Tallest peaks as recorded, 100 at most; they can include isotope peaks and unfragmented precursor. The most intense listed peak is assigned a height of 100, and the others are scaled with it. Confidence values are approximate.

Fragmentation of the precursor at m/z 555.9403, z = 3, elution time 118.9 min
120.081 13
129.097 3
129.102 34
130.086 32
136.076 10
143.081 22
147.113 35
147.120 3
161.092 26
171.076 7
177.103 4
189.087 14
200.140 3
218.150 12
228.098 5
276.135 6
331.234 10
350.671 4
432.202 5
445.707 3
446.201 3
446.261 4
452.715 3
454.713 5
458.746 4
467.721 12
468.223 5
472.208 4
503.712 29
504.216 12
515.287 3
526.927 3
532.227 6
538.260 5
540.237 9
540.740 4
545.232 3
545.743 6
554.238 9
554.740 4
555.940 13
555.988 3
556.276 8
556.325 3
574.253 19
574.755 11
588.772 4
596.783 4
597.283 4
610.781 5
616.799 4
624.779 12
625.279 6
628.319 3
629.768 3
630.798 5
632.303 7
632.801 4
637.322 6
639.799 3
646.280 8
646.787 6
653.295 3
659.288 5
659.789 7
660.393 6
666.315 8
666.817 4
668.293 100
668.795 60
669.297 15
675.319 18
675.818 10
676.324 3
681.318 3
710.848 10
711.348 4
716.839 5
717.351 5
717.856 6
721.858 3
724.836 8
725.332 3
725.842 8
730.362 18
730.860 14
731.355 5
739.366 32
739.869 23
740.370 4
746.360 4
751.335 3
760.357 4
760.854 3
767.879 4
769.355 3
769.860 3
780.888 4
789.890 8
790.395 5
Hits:
1. STGFALIYDTLDLAK with a calcium ion in place of two protons (+37.947 Da); the site is not settled [0.90]
Taxon: Trichoplusia ni
Matched peaks: 147.11: y1, 218.15: y2, 331.23: y3, 446.26: y4, 660.39: y6, 637.32: y11++, 739.37: y13++, 789.89: y14++, 526.93: y14+++, 189.09: b2, 129.10: y1-H2O, 130.09: y1-NH3, 200.14: y2-H2O, 628.32: y11-H2O++, 730.36: y13-H2O++, 780.89: y14-H2O++, 171.08: b2-H2O, 228.10: b3-H2O, 446.20: b5-H2O, 161.09: a2, 555.94: p+++, 276.14: int(GFA), 120.08: Imm-F, 136.08: Imm-Y, 556.28: p+++ M+1, 730.86: y13-H2O++ M+1, 731.36: y13-H2O++ M+2, 739.87: y13++ M+1, 740.37: y13++ M+2, 790.40: y14++ M+1

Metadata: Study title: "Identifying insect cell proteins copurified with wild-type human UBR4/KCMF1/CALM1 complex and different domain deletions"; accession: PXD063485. The biological source of the sample is Trichoplusia ni. Digestion was done with trypsin. The instrument in this experiment was Orbitrap Exploris 480; ions were fragmented by HCD.